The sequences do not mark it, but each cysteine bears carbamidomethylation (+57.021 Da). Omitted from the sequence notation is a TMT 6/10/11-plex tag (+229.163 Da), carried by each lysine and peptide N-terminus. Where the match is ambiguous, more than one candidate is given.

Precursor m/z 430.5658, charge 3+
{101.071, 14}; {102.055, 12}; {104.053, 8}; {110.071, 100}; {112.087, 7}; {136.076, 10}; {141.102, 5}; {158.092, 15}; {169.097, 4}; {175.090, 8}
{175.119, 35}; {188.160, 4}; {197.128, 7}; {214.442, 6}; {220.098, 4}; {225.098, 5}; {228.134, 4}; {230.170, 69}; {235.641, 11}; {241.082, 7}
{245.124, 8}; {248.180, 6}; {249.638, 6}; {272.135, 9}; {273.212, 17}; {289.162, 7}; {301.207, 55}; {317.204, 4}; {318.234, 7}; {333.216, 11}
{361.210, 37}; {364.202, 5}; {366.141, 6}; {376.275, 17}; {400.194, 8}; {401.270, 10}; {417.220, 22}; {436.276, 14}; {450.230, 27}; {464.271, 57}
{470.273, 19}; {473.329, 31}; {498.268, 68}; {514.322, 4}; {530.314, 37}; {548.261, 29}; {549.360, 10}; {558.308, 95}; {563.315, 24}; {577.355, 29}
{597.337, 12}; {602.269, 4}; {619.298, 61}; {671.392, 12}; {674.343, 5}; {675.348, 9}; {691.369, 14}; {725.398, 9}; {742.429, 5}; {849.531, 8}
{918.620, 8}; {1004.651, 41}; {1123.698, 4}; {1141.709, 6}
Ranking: {"AQEIAMQNR": 0.99}
Mods: only the fixed ones; Formula: C50[13C]4H93N16[15N]O17S; Backbone bonds with an ion: 7 of 8; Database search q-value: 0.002; Source protein: Methylcrotonoyl-CoA carboxylase beta chain, mitochondrial (MCCC2, Q9HCC0); Residues: 156-164; Observed mass: 1288.676 Da; Order not shown by the fragments: Q2-E3
Ions assigned:
{101.071, 14} <imm Q>; {102.055, 12} <imm E>; {104.053, 8} <imm M>; {110.071, 100} <?>; {112.087, 7} <imm R-17>; {136.076, 10} <?>; {141.102, 5} <?>; {158.092, 15} <y1-17>; {169.097, 4} <?>; {175.090, 8} <?>
{175.119, 35} <y1>; {188.160, 4} <?>; {197.128, 7} <?>; {214.442, 6} <?>; {220.098, 4} <?>; {225.098, 5} <?>; {228.134, 4} <?>; {230.170, 69} <tag ion>; {235.641, 11} <?>; {241.082, 7} <?>
{245.124, 8} <?>; {248.180, 6} <?>; {249.638, 6} <?>; {272.135, 9} <y2-17>; {273.212, 17} <a1>; {289.162, 7} <y2>; {301.207, 55} <b1>; {317.204, 4} <?>; {318.234, 7} <?>; {333.216, 11} <?>
{361.210, 37} <?>; {364.202, 5} <?>; {366.141, 6} <?>; {376.275, 17} <?>; {400.194, 8} <y3-17>; {401.270, 10} <a2>; {417.220, 22} <y3>; {436.276, 14} <?>; {450.230, 27} <?>; {464.271, 57} <?>
{470.273, 19} <?>; {473.329, 31} <?>; {498.268, 68} <?>; {514.322, 4} <?>; {530.314, 37} <a3>; {548.261, 29} <y4>; {549.360, 10} <?>; {558.308, 95} <b3>; {563.315, 24} <?>; {577.355, 29} <?>
{597.337, 12} <?>; {602.269, 4} <y5-17>; {619.298, 61} <y5>; {671.392, 12} <b4>; {674.343, 5} <?>; {675.348, 9} <?>; {691.369, 14} <?>; {725.398, 9} <b5-17>; {742.429, 5} <b5>; {849.531, 8} <?>
{918.620, 8} <?>; {1004.651, 41} <?>; {1123.698, 4} <?>; {1141.709, 6} <?>

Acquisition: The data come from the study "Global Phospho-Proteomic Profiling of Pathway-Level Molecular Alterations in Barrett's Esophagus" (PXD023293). Sample origin: Homo sapiens. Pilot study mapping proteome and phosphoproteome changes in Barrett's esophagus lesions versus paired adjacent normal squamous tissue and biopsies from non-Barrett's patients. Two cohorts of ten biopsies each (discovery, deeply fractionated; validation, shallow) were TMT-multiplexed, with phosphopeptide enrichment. Sample conditions: material: esophageal biopsy; multiplexed: Barrett's esophagus, paired adjacent normal and non-Barrett's control biopsies. The peptides result from digestion with trypsin. The mass spectrometer used for acquisition was Q Exactive HF-X. The software merged each recognised isotope cluster into one peak at charge 1.